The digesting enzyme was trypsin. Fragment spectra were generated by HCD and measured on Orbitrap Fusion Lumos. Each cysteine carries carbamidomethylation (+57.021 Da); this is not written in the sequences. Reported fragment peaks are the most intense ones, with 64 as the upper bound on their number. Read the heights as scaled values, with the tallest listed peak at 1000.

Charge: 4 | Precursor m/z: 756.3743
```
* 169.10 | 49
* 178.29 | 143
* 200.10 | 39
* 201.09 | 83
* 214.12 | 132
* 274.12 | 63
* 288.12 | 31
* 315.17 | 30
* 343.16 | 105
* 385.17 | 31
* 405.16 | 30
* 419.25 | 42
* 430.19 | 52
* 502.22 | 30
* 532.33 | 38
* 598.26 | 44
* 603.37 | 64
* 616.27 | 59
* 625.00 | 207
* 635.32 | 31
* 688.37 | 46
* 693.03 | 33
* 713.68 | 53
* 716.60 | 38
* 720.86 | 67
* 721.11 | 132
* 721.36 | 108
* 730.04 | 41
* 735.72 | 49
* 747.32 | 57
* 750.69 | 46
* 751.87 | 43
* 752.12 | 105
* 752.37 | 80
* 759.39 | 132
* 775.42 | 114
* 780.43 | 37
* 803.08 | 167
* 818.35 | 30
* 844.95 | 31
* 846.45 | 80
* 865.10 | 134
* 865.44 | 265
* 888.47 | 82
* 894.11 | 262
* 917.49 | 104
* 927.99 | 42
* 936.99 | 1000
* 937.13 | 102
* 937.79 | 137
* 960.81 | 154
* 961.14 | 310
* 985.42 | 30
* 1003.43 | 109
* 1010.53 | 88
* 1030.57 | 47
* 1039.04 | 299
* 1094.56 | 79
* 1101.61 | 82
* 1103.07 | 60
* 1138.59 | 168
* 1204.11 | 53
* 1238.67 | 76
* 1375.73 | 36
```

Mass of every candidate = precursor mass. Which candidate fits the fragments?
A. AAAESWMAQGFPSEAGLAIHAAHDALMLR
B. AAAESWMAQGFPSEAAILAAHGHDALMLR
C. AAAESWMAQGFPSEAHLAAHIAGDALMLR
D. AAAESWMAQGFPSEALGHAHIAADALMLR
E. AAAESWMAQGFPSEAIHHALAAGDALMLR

E, AAAESWMAQGFPSEAIHHALAAGDALMLR. Number of matched b and y ions: 28 for A, 28 for B, 31 for C, 30 for D and 36 for E.

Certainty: very strong
Matched peaks: 419.25 (y3), 532.33 (y4), 603.37 (y5), 775.42 (y7), 846.45 (y8), 917.49 (y9), 1030.57 (y10), 1101.61 (y11), 1238.67 (y12), 1375.73 (y13), 688.37 (y13++), 780.43 (y15++), 844.95 (y16++), 888.47 (y17++), 936.99 (y18++), 625.00 (y18+++), 1010.53 (y19++), 1039.04 (y20++), 693.03 (y20+++), 1103.07 (y21++), 735.72 (y21+++), 1138.59 (y22++), 759.39 (y22+++), 1204.11 (y23++), 803.08 (y23+++), 865.10 (y24+++), 894.11 (y25+++), 937.13 (y26+++), 960.81 (y27+++), 720.86 (y27++++), 214.12 (b3), 343.16 (b4), 430.19 (b5), 616.27 (b6), 747.32 (b7), 818.35 (b8), 1003.43 (b10), 927.99 (y18-H2O++), 1094.56 (y21-NH3++), 598.26 (b6-H2O), 985.42 (b10-H2O), 315.17 (a4), 751.87 (precursor-H2O++++), 752.12 (precursor-NH3++++), 200.10 (internal AQ), 201.09 (internal AE), 274.12 (internal SW), 288.12 (internal AES), 385.17 (internal PSEA), 405.16 (internal SWM), 635.32 (internal PSEAIH), 721.11 (y27++++ isotope), 721.36 (y27++++ 2nd isotope), 752.37 (precursor-NH3++++ isotope), 865.44 (y24+++ isotope), 961.14 (y27+++ isotope)